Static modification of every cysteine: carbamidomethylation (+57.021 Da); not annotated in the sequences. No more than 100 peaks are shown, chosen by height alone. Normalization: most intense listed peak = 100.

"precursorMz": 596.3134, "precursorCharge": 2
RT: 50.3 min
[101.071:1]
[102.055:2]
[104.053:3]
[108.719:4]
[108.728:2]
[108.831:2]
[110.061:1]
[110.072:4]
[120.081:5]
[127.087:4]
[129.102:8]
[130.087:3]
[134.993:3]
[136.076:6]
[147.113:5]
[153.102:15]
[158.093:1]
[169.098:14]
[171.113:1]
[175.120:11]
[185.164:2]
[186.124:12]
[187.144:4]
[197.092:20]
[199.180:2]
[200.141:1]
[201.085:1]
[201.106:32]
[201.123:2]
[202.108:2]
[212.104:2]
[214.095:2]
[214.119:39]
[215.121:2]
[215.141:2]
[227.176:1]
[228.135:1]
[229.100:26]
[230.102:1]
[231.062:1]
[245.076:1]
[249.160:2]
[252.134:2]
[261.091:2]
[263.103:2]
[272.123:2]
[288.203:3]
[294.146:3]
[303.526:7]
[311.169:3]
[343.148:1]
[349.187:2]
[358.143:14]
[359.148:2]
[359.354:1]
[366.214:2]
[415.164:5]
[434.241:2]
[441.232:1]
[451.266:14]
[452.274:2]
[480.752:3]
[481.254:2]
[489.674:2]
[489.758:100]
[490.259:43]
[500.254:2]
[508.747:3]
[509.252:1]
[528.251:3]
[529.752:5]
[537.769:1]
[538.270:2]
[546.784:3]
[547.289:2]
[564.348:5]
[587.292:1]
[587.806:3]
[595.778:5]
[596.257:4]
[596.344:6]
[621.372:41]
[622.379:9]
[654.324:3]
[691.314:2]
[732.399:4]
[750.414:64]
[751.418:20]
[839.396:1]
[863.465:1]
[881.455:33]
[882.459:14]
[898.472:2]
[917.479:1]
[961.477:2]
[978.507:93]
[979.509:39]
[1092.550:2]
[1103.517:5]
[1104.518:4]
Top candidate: VNPMEGIYIR
P(correct): 99%
Could also be: none in contention
Monoisotopic mass: 1190.6118 Da | Mass error: +0.4 ppm | Bonds covered: 9 of 9 | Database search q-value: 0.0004 | Protein: Glucose-6-phosphate 1-dehydrogenase (zwf, A0ABT6TML4) | Observed mass: 1190.612 Da | Order not shown by the fragments: none
Peak annotations: 102.06 Imm-E | 104.05 Imm-M | 136.08 Imm-Y | 158.09 y1-NH3+ | 171.11 internal GI | 175.12 y1+ | 186.12 a2+ | 197.09 b2-NH3+ | 201.11 internal PM-CO | 202.11 internal PM-CO isotope | 212.10 internal NP | 214.12 b2+ | 215.12 b2+ isotope | 229.10 internal PM | 230.10 internal PM isotope | 261.09 internal ME | 288.20 y2+ | 294.15 b3-NH3+ | 311.17 b3+ | 358.14 internal PME | 359.15 internal PME isotope | 415.16 internal PMEG | 434.24 y3-NH3+ | 441.23 y7++ | 451.27 y3+ | 452.27 y3+ isotope | 480.75 y8-H2O++ | 481.25 y8-H2O++ isotope | 489.76 y8++ | 490.26 y8++ isotope | 528.25 internal PMEGI | 537.77 y9-H2O++ | 538.27 y9-NH3++ | 546.78 y9++ | 547.29 y9++ isotope | 564.35 y4+ | 621.37 y5+ | 622.38 y5+ isotope | 691.31 internal PMEGIY | 732.40 y6-H2O+ | 750.41 y6+ | 751.42 y6+ isotope | 881.46 y7+ | 882.46 y7+ isotope | 961.48 y8-NH3+ | 978.51 y8+ | 979.51 y8+ isotope | 1092.55 y9+

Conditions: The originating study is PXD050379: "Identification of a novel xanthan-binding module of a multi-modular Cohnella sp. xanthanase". Sample species: Cohnella sp. The digest was prepared with trypsin. Instrument: Q Exactive HF (fragmentation by HCD).